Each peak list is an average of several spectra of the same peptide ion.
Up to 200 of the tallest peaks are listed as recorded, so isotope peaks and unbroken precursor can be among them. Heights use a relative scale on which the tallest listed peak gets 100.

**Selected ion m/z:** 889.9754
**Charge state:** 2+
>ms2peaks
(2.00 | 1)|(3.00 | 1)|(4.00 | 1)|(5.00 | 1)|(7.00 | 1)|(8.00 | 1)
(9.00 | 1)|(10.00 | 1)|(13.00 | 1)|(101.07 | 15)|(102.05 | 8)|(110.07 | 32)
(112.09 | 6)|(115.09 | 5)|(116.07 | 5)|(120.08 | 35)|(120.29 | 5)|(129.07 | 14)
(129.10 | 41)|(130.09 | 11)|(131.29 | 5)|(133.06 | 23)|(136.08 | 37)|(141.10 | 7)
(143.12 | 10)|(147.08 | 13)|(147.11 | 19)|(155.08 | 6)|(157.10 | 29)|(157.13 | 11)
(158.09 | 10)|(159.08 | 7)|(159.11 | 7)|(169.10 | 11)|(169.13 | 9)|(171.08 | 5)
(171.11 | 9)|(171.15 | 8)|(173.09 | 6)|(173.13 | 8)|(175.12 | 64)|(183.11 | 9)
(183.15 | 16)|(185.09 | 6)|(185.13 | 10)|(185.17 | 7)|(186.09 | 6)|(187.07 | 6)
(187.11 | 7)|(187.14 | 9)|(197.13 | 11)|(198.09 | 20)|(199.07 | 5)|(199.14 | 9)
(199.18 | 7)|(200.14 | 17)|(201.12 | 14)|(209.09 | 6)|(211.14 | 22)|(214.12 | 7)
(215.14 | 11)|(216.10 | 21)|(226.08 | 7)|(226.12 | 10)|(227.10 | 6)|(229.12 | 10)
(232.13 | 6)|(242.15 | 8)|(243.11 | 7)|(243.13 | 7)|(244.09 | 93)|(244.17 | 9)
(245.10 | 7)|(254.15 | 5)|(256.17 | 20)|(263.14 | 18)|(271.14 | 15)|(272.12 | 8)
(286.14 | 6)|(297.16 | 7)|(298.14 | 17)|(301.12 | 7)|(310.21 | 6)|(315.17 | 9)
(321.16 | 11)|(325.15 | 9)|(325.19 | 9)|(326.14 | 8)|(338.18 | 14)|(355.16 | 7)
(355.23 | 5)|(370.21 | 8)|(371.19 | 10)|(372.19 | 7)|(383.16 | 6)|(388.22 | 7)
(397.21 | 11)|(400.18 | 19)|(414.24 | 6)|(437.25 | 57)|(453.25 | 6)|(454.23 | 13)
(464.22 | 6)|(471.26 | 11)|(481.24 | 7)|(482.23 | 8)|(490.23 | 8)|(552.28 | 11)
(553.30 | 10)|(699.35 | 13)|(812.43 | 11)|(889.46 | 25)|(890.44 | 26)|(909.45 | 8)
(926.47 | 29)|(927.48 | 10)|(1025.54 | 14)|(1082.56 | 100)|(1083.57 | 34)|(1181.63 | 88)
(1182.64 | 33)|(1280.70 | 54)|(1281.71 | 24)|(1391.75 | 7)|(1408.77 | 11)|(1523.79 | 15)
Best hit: VGVN[Deamidated]QVVGVNLFDVYR
ID confidence: near certain, 99%
Calculated monoisotopic mass: 1777.9363 Da | Intensity explained: 59% | Protein match: Phenylalanine--tRNA ligase beta subunit (pheT, P07395) | Protein positions: 730-745 | Stretches of unproven order: V1-G2
Peak identities:
101.07 Imm-Q
112.09 Imm-R-NH3
120.08 Imm-F
129.10 a2
136.08 Imm-Y
157.10 b2
158.09 y1-NH3
171.15 int. VV-CO
175.12 y1
199.14 int. VV
214.12 int. VN
216.10 int. N[Deamidated]Q-CO
244.09 int. N[Deamidated]Q
245.10 int. N[Deamidated]Q isotope
256.17 b3
263.14 int. VY
271.14 int. GVN
272.12 int. GVN[Deamidated]
321.16 y2-NH3
338.18 y2
355.23 int. VVGV
370.21 int. VGVN
371.19 b4
400.18 int. GVN[Deamidated]Q
437.25 y3
481.24 b5-H2O
482.23 b5-NH3
490.23 int. NLFD
552.28 y4
699.35 y5
812.43 y6
909.45 y7-NH3
926.47 y7
927.48 y7 isotope
1025.54 y8
1082.56 y9
1083.57 y9 isotope
1181.63 y10
1182.64 y10 isotope
1280.70 y11
1281.71 y11 isotope
1408.77 y12
1523.79 y13

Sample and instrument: The sample derives from Escherichia coli. Fragmented using HCD.